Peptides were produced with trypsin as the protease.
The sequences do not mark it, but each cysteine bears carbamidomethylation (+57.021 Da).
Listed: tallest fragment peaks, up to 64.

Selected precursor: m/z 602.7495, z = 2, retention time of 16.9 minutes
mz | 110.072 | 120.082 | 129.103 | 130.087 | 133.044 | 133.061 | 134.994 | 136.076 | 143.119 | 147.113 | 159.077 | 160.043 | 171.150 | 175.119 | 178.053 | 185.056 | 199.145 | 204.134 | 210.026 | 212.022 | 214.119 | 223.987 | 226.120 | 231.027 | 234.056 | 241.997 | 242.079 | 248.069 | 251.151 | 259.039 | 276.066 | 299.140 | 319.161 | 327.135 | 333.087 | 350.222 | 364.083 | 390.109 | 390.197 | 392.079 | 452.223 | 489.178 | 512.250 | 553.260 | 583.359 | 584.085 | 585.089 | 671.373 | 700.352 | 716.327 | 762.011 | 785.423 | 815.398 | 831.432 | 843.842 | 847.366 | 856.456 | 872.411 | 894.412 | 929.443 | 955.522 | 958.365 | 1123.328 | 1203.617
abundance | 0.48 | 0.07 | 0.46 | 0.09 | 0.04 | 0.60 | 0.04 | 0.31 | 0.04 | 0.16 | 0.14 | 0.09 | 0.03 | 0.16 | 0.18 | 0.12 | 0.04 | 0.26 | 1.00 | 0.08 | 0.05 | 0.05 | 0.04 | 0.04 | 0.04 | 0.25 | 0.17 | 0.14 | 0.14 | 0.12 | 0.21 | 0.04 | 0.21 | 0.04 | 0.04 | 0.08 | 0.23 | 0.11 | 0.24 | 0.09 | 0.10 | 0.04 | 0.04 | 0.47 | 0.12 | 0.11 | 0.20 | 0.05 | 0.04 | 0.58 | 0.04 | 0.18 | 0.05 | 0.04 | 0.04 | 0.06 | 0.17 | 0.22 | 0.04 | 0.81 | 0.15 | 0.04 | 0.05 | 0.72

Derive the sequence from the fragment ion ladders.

With a charge of 2+, the precursor at m/z 602.7495 amounts to 1203.484 Da as a neutral molecule.

Starting from water plus a proton (19.018), the y series reads from the C-terminus:
y1 147.113: +128.095 = K
y2 204.134: +57.021 = G
y3 319.161: +115.027 = D
y4 390.197: +71.036 = A
y5 553.260: +163.063 = Y
y6 716.327: +163.067 = Y
y7 815.398: +99.071 = V
y8 872.411: +57.013 = G
y9 929.443: +57.032 = G
Last y -> MH+ (whole peptide): 275.05 = a gap consistent with C(+57.02) + D

b series, reading in from the N-terminus, initial value a proton (1.007):
b2 276.066: +275.059 = a gap consistent with C(+57.02) + D
b3 333.087: +57.021 = G
b4 390.109: +57.022 = G
b5 489.178: +99.069 = V

From these steps alone: <gap 275.059>GGVYYADGK.

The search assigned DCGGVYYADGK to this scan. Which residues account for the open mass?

275.059: DC[+57.0215], 275.058 by calculation
Total: 1203.487 Da calculated, 1203.484 Da from the precursor.

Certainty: 99%
Peak labels:
- 147.113: y1 +K
- 204.134: y2 +G
- 319.161: y3 +D
- 390.197: y4 +A
- 553.260: y5 +Y
- 716.327: y6 +Y
- 815.398: y7 +V
- 872.411: y8 +G
- 929.443: y9 +G
- 276.066: b2 +DC
- 333.087: b3 +G
- 390.109: b4 +G
- 489.178: b5 +V
- 129.103: y1-H2O
- 130.087: y1-NH3
- 248.069: a2
- 214.119: internal GGV
- 133.044: imm C(cam)
- 136.076: imm Y